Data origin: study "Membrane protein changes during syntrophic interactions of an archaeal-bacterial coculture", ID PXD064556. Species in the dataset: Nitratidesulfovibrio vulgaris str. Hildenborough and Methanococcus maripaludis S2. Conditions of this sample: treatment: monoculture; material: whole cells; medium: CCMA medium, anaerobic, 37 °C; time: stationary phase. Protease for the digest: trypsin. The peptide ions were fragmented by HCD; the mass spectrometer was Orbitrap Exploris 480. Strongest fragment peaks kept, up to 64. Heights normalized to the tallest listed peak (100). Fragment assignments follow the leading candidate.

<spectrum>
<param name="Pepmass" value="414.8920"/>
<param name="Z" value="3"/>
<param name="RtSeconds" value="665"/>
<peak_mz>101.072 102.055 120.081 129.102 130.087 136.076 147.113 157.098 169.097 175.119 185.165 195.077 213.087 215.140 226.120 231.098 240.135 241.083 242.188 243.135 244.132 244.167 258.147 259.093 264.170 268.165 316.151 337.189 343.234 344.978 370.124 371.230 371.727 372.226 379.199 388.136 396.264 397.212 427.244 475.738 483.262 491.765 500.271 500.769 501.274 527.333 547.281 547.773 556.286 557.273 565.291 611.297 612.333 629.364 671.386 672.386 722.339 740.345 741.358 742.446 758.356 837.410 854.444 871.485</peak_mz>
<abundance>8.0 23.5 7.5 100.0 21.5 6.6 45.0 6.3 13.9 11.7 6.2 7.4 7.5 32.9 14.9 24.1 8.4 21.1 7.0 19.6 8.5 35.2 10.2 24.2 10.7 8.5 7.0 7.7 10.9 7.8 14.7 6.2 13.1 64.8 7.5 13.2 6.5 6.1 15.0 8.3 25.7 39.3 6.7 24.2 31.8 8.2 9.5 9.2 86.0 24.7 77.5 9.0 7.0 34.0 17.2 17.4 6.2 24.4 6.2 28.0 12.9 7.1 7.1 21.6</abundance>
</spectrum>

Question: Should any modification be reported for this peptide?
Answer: No modification to report.

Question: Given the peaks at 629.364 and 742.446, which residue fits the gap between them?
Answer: The peaks are 113.082 apart, matching leucine or isoleucine (L/I) with residue mass 113.084.

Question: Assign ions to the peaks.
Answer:
| m/z | ion |
|---|---|
| 147.113 | y1 |
| 372.226 | y3 |
| 629.364 | y5 |
| 742.446 | y6 |
| 371.727 | y6^2 |
| 871.485 | y7 |
| 500.769 | y8^2 |
| 565.291 | y9^2 |
| 243.135 | b2 |
| 129.102 | y1-18 |
| 130.087 | y1-17 |
| 258.147 | y2-17 |
| 483.262 | y4-18 |
| 612.333 | y5-17 |
| 427.244 | y7-18^2 |
| 491.765 | y8-18^2 |
| 556.286 | y9-18^2 |
| 215.140 | a2 |
| 226.120 | internal-PQ |
| 231.098 | internal-EE-28 |
| 241.083 | internal-EE-18 |
| 242.188 | internal-LK |
| 259.093 | internal-EE |
| 370.124 | internal-EEE-18 |
| 371.230 | internal-ELK |
| 388.136 | internal-EEE |
| 500.271 | internal-EELK |
| 101.072 | imm(Q) |
| 102.055 | imm(E) |

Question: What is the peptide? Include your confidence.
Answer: IEEELKEPQK
Probability: 0.99